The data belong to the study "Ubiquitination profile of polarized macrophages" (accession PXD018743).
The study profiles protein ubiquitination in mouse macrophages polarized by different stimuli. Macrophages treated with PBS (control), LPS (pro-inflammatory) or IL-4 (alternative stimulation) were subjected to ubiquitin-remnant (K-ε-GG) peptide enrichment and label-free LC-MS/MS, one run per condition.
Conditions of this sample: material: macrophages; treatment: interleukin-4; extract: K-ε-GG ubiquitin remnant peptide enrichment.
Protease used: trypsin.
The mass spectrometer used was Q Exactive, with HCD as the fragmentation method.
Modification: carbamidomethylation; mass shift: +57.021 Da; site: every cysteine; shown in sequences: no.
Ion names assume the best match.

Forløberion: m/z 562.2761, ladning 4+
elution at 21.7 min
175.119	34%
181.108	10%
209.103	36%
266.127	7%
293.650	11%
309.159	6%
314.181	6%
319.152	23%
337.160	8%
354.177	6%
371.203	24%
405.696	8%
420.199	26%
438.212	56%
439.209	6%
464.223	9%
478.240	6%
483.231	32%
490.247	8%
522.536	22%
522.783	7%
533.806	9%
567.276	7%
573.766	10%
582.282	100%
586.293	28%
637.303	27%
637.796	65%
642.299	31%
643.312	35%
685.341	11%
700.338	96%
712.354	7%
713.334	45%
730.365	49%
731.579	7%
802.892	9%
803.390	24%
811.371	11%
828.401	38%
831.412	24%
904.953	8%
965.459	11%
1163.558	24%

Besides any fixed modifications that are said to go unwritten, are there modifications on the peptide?
Yes, the peptide bears a diglycine remnant of ubiquitin on K8.

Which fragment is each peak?
y1 at 175.119 | y5 at 586.293 | y5^2 at 293.650 | y6 at 643.312 | y7 at 700.338 | y8 at 828.401 | y9 at 965.459 | y9^2 at 483.231 | y11 at 1163.558 | y11^2 at 582.282 | y14^2 at 802.892 | y15^2 at 831.412 | y16^2 at 904.953 | y17^3 at 637.303 | b2 at 209.103 | b3 at 337.160 | b4 at 438.212 | b6 at 642.299 | b7 at 713.334 | b8^2 at 478.240 | y8-NH3 at 811.371 | y8-H2O^2 at 405.696 | y11-NH3^2 at 573.766 | y12-NH3^2 at 637.796 | b3-H2O at 319.152 | b4-H2O at 420.199 | b5-H2O at 567.276 | a2 at 181.108 | a7 at 685.341 | internal-HQ at 266.127 | internal-AK[GG] at 314.181 | internal-GPAQ at 354.177 | internal-K[GG]Q at 371.203 | internal-QPTH at 464.223

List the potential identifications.
#1 HAQTFGAK[GG]QPTHQGGPAQDR | confident

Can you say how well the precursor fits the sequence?
Expected m/z 562.2757; deviation +0.7 ppm.